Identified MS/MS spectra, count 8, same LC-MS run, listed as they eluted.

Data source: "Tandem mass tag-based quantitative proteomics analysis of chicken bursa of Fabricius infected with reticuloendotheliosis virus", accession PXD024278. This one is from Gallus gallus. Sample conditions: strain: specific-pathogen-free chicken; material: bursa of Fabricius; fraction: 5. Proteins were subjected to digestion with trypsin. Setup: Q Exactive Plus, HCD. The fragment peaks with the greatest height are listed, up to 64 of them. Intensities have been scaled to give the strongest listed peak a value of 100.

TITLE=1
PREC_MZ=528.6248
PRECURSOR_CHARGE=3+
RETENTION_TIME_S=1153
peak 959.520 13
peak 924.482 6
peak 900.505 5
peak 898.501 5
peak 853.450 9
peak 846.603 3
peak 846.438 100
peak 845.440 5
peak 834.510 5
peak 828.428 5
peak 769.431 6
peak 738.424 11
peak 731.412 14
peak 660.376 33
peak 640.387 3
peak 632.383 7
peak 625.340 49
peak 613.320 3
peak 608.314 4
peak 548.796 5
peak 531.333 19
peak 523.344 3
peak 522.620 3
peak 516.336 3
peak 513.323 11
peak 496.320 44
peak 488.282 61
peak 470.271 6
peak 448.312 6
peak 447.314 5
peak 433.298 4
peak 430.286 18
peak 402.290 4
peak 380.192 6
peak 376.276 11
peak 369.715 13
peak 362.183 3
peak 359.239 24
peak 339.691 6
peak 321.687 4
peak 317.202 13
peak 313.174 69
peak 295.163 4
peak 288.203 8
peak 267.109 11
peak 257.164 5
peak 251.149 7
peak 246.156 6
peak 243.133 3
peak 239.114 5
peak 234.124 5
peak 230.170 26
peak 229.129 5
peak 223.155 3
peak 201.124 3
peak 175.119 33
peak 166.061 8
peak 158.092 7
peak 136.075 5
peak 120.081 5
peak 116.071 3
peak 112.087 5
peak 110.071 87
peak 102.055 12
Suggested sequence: [TMT6plex]-SLTEADIHELAR
Chance of being right: 0.99
Other contenders: -
Labelled peaks:
175.119 y1
246.156 y2
359.239 y3
488.282 y4
625.340 y5
313.174 y5²⁺
738.424 y6
369.715 y6²⁺
853.450 y7
924.482 y8
317.202 b1
430.286 b2
531.333 b3
660.376 b4
731.412 b5
846.438 b6
959.520 b7
548.796 b8²⁺
613.320 b9²⁺
158.092 y1-NH3
229.129 y2-NH3
470.271 y4-H2O
608.314 y5-NH3
513.323 b3-H2O
828.428 b6-H2O
402.290 a2
632.383 a4
522.620 p-H2O³⁺
223.155 IH-CO internal
239.114 HE-CO internal
243.133 EL internal
251.149 IH internal
267.109 HE internal
362.183 IHE-H2O internal
380.192 IHE internal
102.055 E immonium
110.071 H immonium
112.087 R-NH3 immonium
230.170 cleaved tag

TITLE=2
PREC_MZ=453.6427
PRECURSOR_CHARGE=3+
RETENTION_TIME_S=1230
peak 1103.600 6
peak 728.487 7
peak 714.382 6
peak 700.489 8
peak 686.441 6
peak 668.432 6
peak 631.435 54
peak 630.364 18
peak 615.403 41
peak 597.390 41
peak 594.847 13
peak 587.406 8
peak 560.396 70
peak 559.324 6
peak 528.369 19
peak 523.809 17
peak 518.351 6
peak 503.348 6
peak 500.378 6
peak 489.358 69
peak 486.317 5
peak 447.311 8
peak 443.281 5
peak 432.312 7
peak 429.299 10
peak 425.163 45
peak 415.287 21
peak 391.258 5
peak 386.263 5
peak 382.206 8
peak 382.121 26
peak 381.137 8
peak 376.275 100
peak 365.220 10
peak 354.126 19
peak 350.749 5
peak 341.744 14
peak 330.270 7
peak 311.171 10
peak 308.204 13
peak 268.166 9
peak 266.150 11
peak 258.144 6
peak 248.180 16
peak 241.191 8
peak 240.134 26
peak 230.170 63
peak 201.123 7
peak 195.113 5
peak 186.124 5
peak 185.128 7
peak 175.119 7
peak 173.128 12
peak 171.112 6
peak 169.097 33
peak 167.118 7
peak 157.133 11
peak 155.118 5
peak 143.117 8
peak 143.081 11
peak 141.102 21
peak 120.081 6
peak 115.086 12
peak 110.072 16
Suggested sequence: K[TMT6plex]GLSLAALK[TMT6plex]
Chance of being right: 0.90
Other contenders: [TMT6plex]-KGLSLAALK[TMT6plex], probability 0.05
Same sequence; the site is what is uncertain.
Labelled peaks under the best match:
376.275 y1
489.358 y2
560.396 y3
631.435 y4
415.287 b2
528.369 b3
615.403 b4
308.204 b4²⁺
728.487 b5
597.390 b4-H2O
391.258 b6-H2O²⁺
330.270 a1
500.378 a3
587.406 a4
700.489 a5
115.086 AA-CO internal
143.081 AA internal
143.117 GL-CO internal
157.133 LA-CO internal
171.112 GL internal
173.128 LS-CO internal
185.128 LA internal
201.123 LS internal
240.134 GLS-H2O internal
258.144 GLS internal
230.170 cleaved tag

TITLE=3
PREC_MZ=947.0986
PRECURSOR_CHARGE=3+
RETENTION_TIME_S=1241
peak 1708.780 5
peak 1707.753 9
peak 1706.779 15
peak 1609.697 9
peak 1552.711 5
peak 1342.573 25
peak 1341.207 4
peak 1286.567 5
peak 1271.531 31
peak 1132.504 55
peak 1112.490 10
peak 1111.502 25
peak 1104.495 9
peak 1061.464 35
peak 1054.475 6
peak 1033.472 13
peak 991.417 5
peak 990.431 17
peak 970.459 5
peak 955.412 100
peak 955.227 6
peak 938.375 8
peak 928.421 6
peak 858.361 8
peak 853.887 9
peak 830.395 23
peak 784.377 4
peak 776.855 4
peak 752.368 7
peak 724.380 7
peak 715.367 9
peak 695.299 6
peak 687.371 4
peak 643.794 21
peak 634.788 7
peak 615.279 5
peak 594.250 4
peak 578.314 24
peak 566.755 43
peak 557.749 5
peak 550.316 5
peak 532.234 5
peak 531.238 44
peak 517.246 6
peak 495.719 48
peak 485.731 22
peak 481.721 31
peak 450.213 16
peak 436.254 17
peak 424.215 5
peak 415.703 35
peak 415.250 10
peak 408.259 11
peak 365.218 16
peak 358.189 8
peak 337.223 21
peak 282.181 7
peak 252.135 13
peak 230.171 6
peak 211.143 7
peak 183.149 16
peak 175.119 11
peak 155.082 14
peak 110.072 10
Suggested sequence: [TMT6plex]-NAYHDC[Carbamidomethyl]AAPGPLAC[Carbamidomethyl]GVPYTC[Carbamidomethyl]C[Carbamidomethyl]VR isolated at M+1
Chance of being right: 0.99
Other contenders: -
Labelled peaks:
175.119 y1
594.250 y4
695.299 y5
858.361 y6
955.412 y7
1054.475 y8
1111.502 y9
1271.531 y10
1342.573 y11
1552.711 y13
776.855 y13²⁺
1706.779 y15
853.887 y15²⁺
415.250 b2
578.314 b3
715.367 b4
358.189 b4²⁺
830.395 b5
415.703 b5²⁺
990.431 b6
495.719 b6²⁺
1061.464 b7
531.238 b7²⁺
1132.504 b8
566.755 b8²⁺
615.279 b9²⁺
1286.567 b10
643.794 b10²⁺
784.377 b13²⁺
938.375 y7-NH3
557.749 b8-H2O²⁺
634.788 b10-H2O²⁺
550.316 a3
1033.472 a7
155.082 PG internal
183.149 PL-CO internal
211.143 PL internal
252.135 PGP internal
282.181 PLA internal
365.218 PGPL internal
436.254 PGPLA internal
110.072 H immonium
230.171 cleaved tag

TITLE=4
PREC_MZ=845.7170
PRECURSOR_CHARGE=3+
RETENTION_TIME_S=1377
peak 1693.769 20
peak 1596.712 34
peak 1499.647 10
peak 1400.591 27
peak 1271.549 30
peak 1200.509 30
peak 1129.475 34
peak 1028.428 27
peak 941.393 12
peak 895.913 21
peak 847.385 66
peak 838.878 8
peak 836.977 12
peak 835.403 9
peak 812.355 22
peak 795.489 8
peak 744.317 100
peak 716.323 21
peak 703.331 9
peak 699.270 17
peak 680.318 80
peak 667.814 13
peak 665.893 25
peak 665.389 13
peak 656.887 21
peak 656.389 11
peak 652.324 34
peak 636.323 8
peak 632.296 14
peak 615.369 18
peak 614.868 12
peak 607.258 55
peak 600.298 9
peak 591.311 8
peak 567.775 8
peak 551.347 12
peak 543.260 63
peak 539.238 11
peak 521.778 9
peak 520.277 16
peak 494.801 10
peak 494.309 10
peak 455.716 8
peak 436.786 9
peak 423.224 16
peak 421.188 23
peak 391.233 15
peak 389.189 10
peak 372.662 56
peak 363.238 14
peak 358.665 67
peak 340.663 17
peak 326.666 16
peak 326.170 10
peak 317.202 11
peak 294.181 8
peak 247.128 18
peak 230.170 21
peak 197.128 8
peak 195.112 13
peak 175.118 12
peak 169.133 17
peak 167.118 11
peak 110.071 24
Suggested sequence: [TMT6plex]-DM[Oxidation]DHPPPVEAATSELC[Carbamidomethyl]GFC[Carbamidomethyl]R isolated at M+1
Chance of being right: 0.98
Other contenders: -
Labelled peaks:
175.118 y1
539.238 y4
699.270 y5
812.355 y6
941.393 y7
1028.428 y8
1129.475 y9
1200.509 y10
1271.549 y11
1400.591 y12
1499.647 y13
1596.712 y14
1693.769 y15
847.385 y15²⁺
895.913 y16²⁺
607.258 b3
744.317 b4
372.662 b4²⁺
421.188 b5²⁺
567.775 b8²⁺
632.296 b9²⁺
667.814 b10²⁺
703.331 b11²⁺
838.878 y15-NH3²⁺
543.260 b3-CH4SO
680.318 b4-CH4SO
317.202 a1
716.323 a4
167.118 PP-CO internal
169.133 PV-CO internal
195.112 PP internal
197.128 PV internal
294.181 PPV internal
326.170 PVE internal
391.233 PPPV internal
423.224 PPVE internal
520.277 PPPVE internal
591.311 PPPVEA internal
110.071 H immonium
230.170 cleaved tag

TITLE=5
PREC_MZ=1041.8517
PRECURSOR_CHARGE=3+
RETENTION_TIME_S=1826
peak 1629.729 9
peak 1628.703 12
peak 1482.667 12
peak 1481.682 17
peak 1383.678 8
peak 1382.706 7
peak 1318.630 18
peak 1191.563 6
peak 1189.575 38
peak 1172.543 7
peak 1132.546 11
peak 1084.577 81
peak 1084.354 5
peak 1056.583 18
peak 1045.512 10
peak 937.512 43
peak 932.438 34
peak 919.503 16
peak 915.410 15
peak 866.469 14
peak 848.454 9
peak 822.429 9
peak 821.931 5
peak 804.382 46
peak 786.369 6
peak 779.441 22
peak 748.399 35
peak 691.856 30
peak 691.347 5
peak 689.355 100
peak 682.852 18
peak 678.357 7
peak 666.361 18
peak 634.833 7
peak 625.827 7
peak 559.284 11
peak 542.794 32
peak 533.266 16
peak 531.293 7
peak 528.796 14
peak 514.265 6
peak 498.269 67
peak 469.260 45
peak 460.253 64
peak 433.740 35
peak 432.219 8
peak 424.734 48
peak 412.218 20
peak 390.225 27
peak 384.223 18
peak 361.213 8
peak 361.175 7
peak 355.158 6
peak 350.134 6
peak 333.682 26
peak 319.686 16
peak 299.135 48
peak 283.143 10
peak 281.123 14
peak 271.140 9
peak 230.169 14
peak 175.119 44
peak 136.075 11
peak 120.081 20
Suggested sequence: [TMT6plex]-MHPALSAFPSNIFYEGSLQN[Deamidated]GVTAADR
Chance of being right: 0.99
Other contenders: -
Labelled peaks:
175.119 y1
432.219 y4
533.266 y5
689.355 y7
804.382 y8
932.438 y9
1132.546 y11
1189.575 y12
1318.630 y13
1481.682 y14
361.213 b1
498.269 b2
666.361 b4
333.682 b4²⁺
779.441 b5
390.225 b5²⁺
866.469 b6
433.740 b6²⁺
937.512 b7
469.260 b7²⁺
1084.577 b8
542.794 b8²⁺
634.833 b10²⁺
1382.706 b11
691.856 b11²⁺
748.399 b12²⁺
821.931 b13²⁺
786.369 y8-H2O
915.410 y9-NH3
514.265 y10-H2O²⁺
1172.543 y12-NH3
848.454 b6-H2O
424.734 b6-H2O²⁺
919.503 b7-H2O
460.253 b7-H2O²⁺
625.827 b10-H2O²⁺
682.852 b11-H2O²⁺
1056.583 a8
281.123 PSN-H2O internal
299.135 PSN internal
350.134 YEG internal
412.218 PSNI internal
559.284 PSNIF internal
120.081 F immonium
136.075 Y immonium
230.169 cleaved tag
822.429 b13²⁺+i

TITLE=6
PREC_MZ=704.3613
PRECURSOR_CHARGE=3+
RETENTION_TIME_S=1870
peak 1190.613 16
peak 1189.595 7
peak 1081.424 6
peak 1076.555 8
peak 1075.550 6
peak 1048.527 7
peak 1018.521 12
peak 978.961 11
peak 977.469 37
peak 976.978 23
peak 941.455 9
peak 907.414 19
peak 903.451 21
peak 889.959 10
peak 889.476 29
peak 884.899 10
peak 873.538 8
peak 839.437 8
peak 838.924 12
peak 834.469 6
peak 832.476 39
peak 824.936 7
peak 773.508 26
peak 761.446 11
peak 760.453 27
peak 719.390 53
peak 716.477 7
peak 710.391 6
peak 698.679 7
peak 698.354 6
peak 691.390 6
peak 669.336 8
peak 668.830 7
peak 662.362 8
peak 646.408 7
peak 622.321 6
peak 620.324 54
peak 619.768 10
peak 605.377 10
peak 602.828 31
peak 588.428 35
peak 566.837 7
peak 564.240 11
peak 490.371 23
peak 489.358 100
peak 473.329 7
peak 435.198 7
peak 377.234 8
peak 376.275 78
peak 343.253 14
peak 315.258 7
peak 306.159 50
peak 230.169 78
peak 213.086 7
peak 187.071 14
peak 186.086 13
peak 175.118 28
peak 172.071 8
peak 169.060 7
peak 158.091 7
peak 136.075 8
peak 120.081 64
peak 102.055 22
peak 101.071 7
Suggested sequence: [TMT6plex]-LFVGNLPPDITEEEMR, carrying a sodium ion in place of a proton (+21.982 Da) at an undetermined site
Chance of being right: 0.90
Other contenders: -
Labelled peaks:
175.118 y1
306.159 y2
435.198 y3
564.240 y4
907.414 y7
619.768 y10²⁺
884.899 y15²⁺
343.253 b1
646.408 b4
760.453 b5
873.538 b6
158.091 y1-NH3
315.258 a1
698.354 p-H2O³⁺
698.679 p-NH3³⁺
102.055 E immonium
120.081 F immonium
230.169 cleaved tag

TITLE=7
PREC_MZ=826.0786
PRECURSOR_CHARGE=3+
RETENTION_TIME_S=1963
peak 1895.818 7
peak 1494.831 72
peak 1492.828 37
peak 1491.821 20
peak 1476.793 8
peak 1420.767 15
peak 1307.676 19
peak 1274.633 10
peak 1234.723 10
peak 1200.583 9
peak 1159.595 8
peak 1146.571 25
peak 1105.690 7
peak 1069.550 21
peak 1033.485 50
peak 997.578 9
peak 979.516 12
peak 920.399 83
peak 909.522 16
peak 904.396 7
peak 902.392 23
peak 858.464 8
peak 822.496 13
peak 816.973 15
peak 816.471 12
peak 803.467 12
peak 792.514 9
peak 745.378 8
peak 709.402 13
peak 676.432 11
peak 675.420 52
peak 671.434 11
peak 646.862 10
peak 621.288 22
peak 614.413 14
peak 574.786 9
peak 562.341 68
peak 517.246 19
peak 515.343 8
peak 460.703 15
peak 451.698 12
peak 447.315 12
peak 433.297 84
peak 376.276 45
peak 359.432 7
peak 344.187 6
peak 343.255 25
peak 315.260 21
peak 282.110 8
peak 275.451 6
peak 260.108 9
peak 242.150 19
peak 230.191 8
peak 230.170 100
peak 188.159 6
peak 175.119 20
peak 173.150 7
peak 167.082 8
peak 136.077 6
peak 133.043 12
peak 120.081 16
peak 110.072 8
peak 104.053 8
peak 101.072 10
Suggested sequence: [TMT6plex]-TC[Carbamidomethyl]NP[Oxidation]SDILQMC[Carbamidomethyl]SFLEGK[TMT6plex] isolated at M+2
Chance of being right: 0.99
Other contenders: -
Labelled peaks:
376.276 y1
433.297 y2
562.341 y3
675.420 y4
822.496 y5
909.522 y6
1069.550 y7
1200.583 y8
920.399 b6
1033.485 b7
1146.571 b8
1274.633 b9
902.392 b6-H2O
242.150 LQ internal
260.108 QM internal
101.072 Q immonium
104.053 M immonium
120.081 F immonium
133.043 C(cam) immonium
230.170 cleaved tag

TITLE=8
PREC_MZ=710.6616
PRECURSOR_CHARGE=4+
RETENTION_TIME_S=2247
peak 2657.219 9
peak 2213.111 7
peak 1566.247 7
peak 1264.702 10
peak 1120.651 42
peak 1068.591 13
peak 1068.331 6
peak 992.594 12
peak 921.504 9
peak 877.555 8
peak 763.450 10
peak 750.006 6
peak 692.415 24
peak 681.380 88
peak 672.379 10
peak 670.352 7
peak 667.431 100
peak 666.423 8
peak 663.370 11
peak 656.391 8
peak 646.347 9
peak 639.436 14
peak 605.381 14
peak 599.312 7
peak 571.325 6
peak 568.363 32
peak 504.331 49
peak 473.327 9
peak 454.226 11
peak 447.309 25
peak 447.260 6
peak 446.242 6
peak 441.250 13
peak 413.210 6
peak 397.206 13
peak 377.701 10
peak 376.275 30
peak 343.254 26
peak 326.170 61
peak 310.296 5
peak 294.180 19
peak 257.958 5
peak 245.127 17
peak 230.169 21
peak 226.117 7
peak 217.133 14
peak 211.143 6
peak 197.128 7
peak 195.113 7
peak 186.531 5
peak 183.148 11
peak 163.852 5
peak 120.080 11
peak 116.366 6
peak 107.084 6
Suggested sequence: [TMT6plex]-LPQVPLDAGIPFPPVFSAASTGAK[TMT6plex] isolated at M+1
Chance of being right: 0.99
Other contenders: -
Labelled peaks:
376.275 y1
447.309 y2
504.331 y3
605.381 y4
692.415 y5
763.450 y6
921.504 y8
1068.591 y9
1264.702 y11
681.380 y12²⁺
343.254 b1
568.363 b3
667.431 b4
877.555 b6
992.594 b7
1120.651 b9
672.379 y12-H2O²⁺
639.436 a4
183.148 PL-CO internal
195.113 PP internal
197.128 VP internal
211.143 PL internal
217.133 PF-CO internal
226.117 PQ internal
245.127 PF internal
294.180 PPV internal
326.170 PLD internal
397.206 PLDA internal
441.250 FPPV internal
454.226 PLDAG internal
599.312 PPVFSA internal
120.080 F immonium
230.169 cleaved tag